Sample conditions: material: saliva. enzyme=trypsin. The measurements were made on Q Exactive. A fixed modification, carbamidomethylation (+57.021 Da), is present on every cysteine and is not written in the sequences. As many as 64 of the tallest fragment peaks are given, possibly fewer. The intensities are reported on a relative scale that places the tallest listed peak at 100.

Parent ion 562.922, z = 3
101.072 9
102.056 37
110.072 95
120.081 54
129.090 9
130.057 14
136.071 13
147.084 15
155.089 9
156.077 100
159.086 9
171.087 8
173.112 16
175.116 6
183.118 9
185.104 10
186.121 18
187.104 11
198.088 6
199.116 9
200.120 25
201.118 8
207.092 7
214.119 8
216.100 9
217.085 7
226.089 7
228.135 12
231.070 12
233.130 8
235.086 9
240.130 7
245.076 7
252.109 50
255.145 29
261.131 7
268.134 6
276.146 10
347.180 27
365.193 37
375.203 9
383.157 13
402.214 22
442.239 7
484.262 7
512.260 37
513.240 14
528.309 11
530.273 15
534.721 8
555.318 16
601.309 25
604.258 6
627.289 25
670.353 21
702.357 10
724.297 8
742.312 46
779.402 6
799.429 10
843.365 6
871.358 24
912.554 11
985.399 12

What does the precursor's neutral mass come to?
The value is 1685.744 Da, the product of (m/z − 1.00728) and 3.

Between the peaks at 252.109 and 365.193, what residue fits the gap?
They sit 113.084 apart, and that matches leucine or isoleucine (L/I) (residue mass 113.084).

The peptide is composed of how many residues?
It has 14 residues.

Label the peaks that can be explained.
101.072 Imm-Q, 102.056 Imm-E, 110.072 Imm-H, 120.081 Imm-F, 156.077 y1, 198.088 internal-NT-H2O, 216.100 internal-NT, 228.135 internal-NL, 245.076 internal-DE, 252.109 b2, 255.145 y2, 347.180 b3-H2O, 365.193 b3, 375.203 internal-NLF, 402.214 y3, 512.260 b4, 530.273 y4, 534.721 b9-H2O++, 601.309 y5, 627.289 b5, 702.357 y6, 742.312 b6, 843.365 a7, 871.358 b7, 985.399 b8

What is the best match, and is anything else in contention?
HNLFDDENTAQFVH [confident]

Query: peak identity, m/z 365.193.
mz=365.193; ion=b3; description=the first 3 residues (HNL), charge 1+

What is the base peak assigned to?
The peak at m/z 156.077 belongs to y1, i.e. the last residue (H), charge 1+.